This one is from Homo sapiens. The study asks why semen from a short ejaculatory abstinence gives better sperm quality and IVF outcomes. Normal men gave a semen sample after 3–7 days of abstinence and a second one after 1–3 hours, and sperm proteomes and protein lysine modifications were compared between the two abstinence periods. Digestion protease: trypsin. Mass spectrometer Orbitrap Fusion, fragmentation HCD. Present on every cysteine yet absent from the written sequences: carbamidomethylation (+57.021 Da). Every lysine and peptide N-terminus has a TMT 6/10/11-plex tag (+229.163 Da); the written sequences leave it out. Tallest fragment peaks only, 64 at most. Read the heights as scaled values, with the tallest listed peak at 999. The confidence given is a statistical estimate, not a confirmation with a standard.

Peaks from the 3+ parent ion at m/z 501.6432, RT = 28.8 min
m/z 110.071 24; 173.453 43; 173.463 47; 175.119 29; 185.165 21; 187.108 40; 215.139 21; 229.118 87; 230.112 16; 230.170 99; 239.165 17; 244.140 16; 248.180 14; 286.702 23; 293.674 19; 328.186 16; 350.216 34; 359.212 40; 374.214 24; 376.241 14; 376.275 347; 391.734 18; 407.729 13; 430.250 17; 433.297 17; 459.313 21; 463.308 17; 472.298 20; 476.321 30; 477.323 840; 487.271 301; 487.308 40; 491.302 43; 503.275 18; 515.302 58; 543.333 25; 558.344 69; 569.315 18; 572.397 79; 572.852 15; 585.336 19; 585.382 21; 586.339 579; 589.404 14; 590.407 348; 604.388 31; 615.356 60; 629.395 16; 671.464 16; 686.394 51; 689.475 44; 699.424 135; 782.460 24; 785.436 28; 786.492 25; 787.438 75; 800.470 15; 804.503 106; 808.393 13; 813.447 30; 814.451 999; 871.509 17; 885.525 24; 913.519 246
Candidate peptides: {"EQVLDVLTK": 0.99}
Mods: only the fixed ones | Calculated mass: 1501.9121 Da | Precursor error: -2.9 ppm | Explained intensity: 81% | Bonds covered: 8 of 8 | Taxon: Homo sapiens
Peak assignments: internal LT (215.139) | internal LD (229.118) | tag ion (230.170) | y2^2+ (239.165) | y3-H2O^2+ (286.702) | internal VLD (328.186) | b1 (359.212) | y1 (376.275) | y2-H2O (459.313) | y2 (477.323) | b2 (487.271) | a3 (558.344) | b3-NH3 (569.315) | y3-H2O (572.397) | b3 (586.339) | y3 (590.407) | y4-H2O (671.464) | y4 (689.475) | b4 (699.424) | y5-H2O (786.492) | y5 (804.503) | b5 (814.451) | a6 (885.525) | b6 (913.519)